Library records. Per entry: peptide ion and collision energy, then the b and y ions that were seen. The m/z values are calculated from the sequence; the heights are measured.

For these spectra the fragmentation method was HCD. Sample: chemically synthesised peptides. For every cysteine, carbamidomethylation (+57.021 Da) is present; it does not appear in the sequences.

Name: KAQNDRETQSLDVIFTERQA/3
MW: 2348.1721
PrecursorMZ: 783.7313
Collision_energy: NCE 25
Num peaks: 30
200.139 6 b2
218.114 6 y2
328.198 3 b3
374.215 6 y3
376.190 3 y6(2+)
503.257 9 y4
536.263 14 b9(2+)
557.268 6 b5
579.779 14 b10(2+)
604.305 34 y5
636.321 31 b11(2+)
693.834 100 b12(2+)
743.368 100 b13(2+)
751.373 100 y6
754.391 26 y13(2+)
799.910 57 b14(2+)
864.457 54 y7
873.444 14 b15(2+)
896.963 6 y15(2+)
923.968 3 b16(2+)
954.477 3 y16(2+)
963.526 20 y8
1011.498 9 y17(2+)
1066.540 6 b18(2+)
1071.518 3 b9
1075.527 11 y18(2+)
1078.553 23 y9
1111.046 26 y19(2+)
1191.637 3 y10
1278.669 6 y11

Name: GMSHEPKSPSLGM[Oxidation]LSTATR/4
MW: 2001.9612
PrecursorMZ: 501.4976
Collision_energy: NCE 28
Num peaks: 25
175.119 8 y1
189.069 4 b2
224.629 2 y4(2+)
268.145 2 y5(2+)
276.167 7 y2
347.204 27 y3
384.179 2 b7(2+)
398.205 2 y7(2+)
403.529 9 b12(3+)
413.160 5 b4
427.695 7 b8(2+)
448.251 100 y4
452.541 10 b13(3+)
490.236 2 b14(3+)
519.246 12 b15(3+)
519.737 24 b10(2+)
535.283 90 y5
542.203 34 b5
552.929 2 b16(3+)
576.279 9 b11(2+)
604.790 99 b12(2+)
648.367 40 y6
678.308 69 b13(2+)
734.850 9 b14(2+)
767.350 3 b7

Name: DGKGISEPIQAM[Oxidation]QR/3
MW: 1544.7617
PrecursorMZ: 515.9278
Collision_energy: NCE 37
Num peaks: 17
175.119 16 y1
301.151 6 b3
303.178 12 y2
344.169 2 b7(2+)
358.172 11 b4
392.695 2 b8(2+)
430.226 13 y7(2+)
450.213 12 y3
471.256 29 b5
521.250 45 y4
558.288 20 b6
649.309 100 y5
687.331 99 b7
762.393 12 y6
784.384 7 b8
859.445 8 y7
897.468 6 b9

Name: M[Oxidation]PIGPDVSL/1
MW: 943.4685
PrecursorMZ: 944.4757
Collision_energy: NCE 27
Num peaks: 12
219.134 1 y2
245.095 17 b2
318.202 3 y3
358.180 47 b3
415.201 23 b4
530.282 41 y5
587.304 100 y6
627.281 16 b6
700.388 26 y7
726.349 65 b7
797.440 20 y8
813.381 20 b8

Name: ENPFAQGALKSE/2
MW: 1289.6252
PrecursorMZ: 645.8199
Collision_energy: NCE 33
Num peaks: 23
148.060 23 y1
235.092 50 y2
244.093 62 b2
341.146 8 b3
363.187 62 y3
366.698 1 y7(2+)
475.751 2 y9(2+)
476.271 20 y4
488.214 5 b4
524.277 100 y10(2+)
547.309 7 y5
559.251 5 b5
572.293 16 b11(2+)
581.299 1 y11(2+)
604.330 43 y6
687.310 2 b6
732.389 15 y7
744.331 1 b7
803.426 46 y8
815.368 3 b8
928.452 1 b9
950.494 17 y9
1047.547 39 y10

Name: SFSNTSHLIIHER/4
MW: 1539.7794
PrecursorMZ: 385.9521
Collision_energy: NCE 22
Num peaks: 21
175.119 3 y1
221.114 3 y3(2+)
235.108 17 b2
277.656 3 y4(2+)
304.162 5 y2
306.515 1 y7(3+)
334.198 1 y5(2+)
369.209 3 y9(3+)
390.740 4 y6(2+)
407.223 7 y10(3+)
436.234 100 y11(3+)
441.220 14 y3
459.269 14 y7(2+)
485.256 15 y12(3+)
502.785 16 y8(2+)
553.309 47 y9(2+)
554.305 17 y4
610.331 16 y10(2+)
653.847 13 y11(2+)
667.389 9 y5
780.473 6 y6

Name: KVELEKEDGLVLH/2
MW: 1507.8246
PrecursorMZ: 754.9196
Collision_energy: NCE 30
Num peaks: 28
156.077 100 y1
228.171 4 b2
269.161 38 y2
357.213 7 b3
368.229 6 y3
470.297 5 b4
486.256 1 b8(2+)
538.335 10 y5
576.817 1 y10(2+)
599.340 9 b5
620.843 6 b11(2+)
641.338 14 y11(2+)
653.362 4 y6
677.385 5 b12(2+)
690.872 10 y12(2+)
727.435 5 b6
782.404 7 y7
856.477 5 b7
910.499 9 y8
971.504 8 b8
1028.526 2 b9
1039.542 8 y9
1141.610 9 b10
1152.626 7 y10
1240.678 16 b11
1281.668 6 y11
1353.762 20 b12
1380.737 2 y12

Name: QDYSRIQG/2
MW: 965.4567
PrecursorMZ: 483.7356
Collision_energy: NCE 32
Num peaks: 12
204.098 10 y2
244.093 12 b2
317.182 3 y3
362.193 2 y6(2+)
407.156 2 b3
446.220 5 b7(2+)
473.283 17 y4
560.315 80 y5
650.289 6 b5
723.378 100 y6
763.373 20 b6
838.405 44 y7

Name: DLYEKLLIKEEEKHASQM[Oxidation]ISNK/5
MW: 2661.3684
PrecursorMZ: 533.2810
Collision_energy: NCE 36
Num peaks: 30
131.081 3 y2(2+)
147.113 49 y1
174.598 1 y3(2+)
229.118 45 b2
261.156 32 y2
304.657 4 y5(2+)
348.188 100 y3
392.182 7 b3
461.272 35 y4
516.251 8 y9(2+)
558.942 4 y14(3+)
580.298 3 y10(2+)
596.637 3 y15(3+)
608.307 8 y5
614.000 1 b15(3+)
623.358 3 b10(2+)
634.331 4 y16(3+)
643.011 5 b16(3+)
672.026 4 y17(3+)
685.697 9 b17(3+)
714.724 5 y18(3+)
734.709 3 b18(3+)
752.401 3 b12(2+)
757.739 3 y19(3+)
762.403 8 b6
773.862 4 y13(2+)
823.398 3 y7
837.909 4 y14(2+)
875.487 4 b7
894.435 4 y8

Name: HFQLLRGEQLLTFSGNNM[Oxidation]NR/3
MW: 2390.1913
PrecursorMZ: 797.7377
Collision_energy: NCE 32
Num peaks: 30
175.119 9 y1
285.135 93 b2
289.162 7 y2
398.235 2 b6(2+)
404.672 4 y7(2+)
413.193 7 b3
478.206 2 y8(2+)
491.267 9 b8(2+)
526.277 11 b4
528.730 2 y9(2+)
550.240 4 y4
555.296 81 b9(2+)
611.838 100 b10(2+)
664.283 7 y5
668.380 65 b11(2+)
718.904 37 b12(2+)
721.305 30 y6
808.337 52 y7
835.954 13 b14(2+)
933.468 4 y16(2+)
955.405 43 y8
981.526 9 b8
990.010 15 y17(2+)
1054.039 61 y18(2+)
1056.453 54 y9
1109.585 11 b9
1127.573 46 y19(2+)
1169.537 15 y10
1222.669 13 b10
1436.801 4 b12

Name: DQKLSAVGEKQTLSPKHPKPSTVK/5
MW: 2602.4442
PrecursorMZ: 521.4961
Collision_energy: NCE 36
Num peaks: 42
147.113 38 y1
244.093 28 b2
246.181 9 y2
266.160 27 y5(2+)
286.656 2 b5(2+)
298.512 2 y8(3+)
322.174 4 b6(2+)
347.229 6 y3
372.188 8 b3
373.561 8 y10(3+)
378.734 31 y7(2+)
402.572 5 y11(3+)
434.261 12 y4
447.264 32 y8(2+)
485.272 19 b4
531.314 100 y5
559.333 13 y15(3+)
559.838 35 y10(2+)
572.304 14 b5
592.817 8 b11(2+)
602.348 3 y16(3+)
603.354 43 y11(2+)
616.671 3 b17(3+)
621.355 46 y17(3+)
643.341 50 b6
654.377 18 y18(3+)
659.409 8 y6
659.896 9 y12(2+)
678.057 9 y19(3+)
699.883 3 b13(2+)
707.067 11 y20(3+)
710.420 22 y13(2+)
742.409 5 b7
743.399 3 b14(2+)
744.762 3 y21(3+)
756.461 55 y7
774.449 19 y14(2+)
838.496 3 y15(2+)
893.520 9 y8
928.473 3 b9
931.528 2 y17(2+)
1118.668 2 y10

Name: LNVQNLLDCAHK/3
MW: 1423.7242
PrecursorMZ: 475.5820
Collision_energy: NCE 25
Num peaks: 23
147.113 7 y1
228.134 73 b2
258.123 3 y4(2+)
284.172 7 y2
315.637 4 y5(2+)
327.203 11 b3
355.209 3 y3
372.179 7 y6(2+)
428.721 4 y7(2+)
455.261 7 b4
485.742 22 y8(2+)
515.240 17 y4
549.772 36 y9(2+)
569.304 24 b5
599.306 100 y10(2+)
630.266 65 y5
639.817 9 b11(2+)
656.327 82 y11(2+)
682.388 14 b6
743.350 47 y6
856.435 9 y7
970.477 25 y8
1098.536 6 y9

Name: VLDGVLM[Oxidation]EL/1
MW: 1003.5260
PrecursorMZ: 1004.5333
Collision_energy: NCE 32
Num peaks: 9
213.160 23 b2
328.187 14 b3
385.208 100 b4
408.180 80 y3
484.277 57 b5
521.264 49 y4
744.396 11 b7
792.381 5 y7
873.439 11 b8

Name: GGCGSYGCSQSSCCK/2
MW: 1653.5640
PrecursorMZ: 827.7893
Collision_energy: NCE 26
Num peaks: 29
115.050 2 b2
147.113 4 y1
275.081 15 b3
307.143 12 y2
332.102 7 b4
419.134 14 b5
467.174 15 y3
554.206 28 y4
582.198 9 b6
618.726 5 y10(2+)
639.219 3 b7
641.238 36 y5
662.242 3 y11(2+)
690.753 6 y12(2+)
769.297 11 y6
770.768 21 y13(2+)
799.250 5 b8
856.329 32 y7
886.282 2 b9
1014.340 4 b10
1016.359 23 y8
1073.381 100 y9
1101.372 3 b11
1188.404 2 b12
1236.444 51 y10
1323.476 19 y11
1348.435 2 b13
1380.498 29 y12
1508.466 2 b14